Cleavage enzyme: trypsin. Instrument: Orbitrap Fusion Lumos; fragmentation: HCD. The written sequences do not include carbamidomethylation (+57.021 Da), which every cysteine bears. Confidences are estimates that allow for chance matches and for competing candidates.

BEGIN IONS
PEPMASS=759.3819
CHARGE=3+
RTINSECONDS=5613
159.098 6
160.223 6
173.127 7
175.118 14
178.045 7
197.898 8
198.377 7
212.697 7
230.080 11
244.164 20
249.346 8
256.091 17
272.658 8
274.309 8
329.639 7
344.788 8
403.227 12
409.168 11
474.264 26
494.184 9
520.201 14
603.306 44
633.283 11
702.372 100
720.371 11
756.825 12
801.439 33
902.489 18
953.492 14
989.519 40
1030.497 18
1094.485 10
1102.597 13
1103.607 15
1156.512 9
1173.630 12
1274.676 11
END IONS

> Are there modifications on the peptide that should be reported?
None.

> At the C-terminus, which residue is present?
Arginine (R).

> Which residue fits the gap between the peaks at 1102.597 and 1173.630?
A residue mass of 71.037, that of alanine (A), matches the observed gap of 71.033.

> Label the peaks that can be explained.
y1 = 175.118, y3 = 403.227, y4 = 474.264, y5 = 603.306, y6 = 702.372, y7 = 801.439, y8 = 902.489, y9 = 989.519, y10 = 1102.597, y11 = 1173.630, y12 = 1274.676, b3-H2O = 256.091, b5-H2O = 520.201, b6-H2O = 633.283, b11-H2O = 1156.512, y10 M+1 = 1103.607

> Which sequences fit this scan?
GTDYTIGFFTALSTVVEAIDR
Estimated probability: 0.99
Runners-up: none close

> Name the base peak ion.
Ion y6 is the peak at m/z 702.372: the last 6 residues (VEAIDR), charge 1+.

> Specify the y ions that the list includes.
y1, y3, y4, y5, y6, y7, y8, y9, y10, y11 and y12.

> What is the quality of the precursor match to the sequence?
Calculated m/z: 759.3864; error: -5.9 ppm.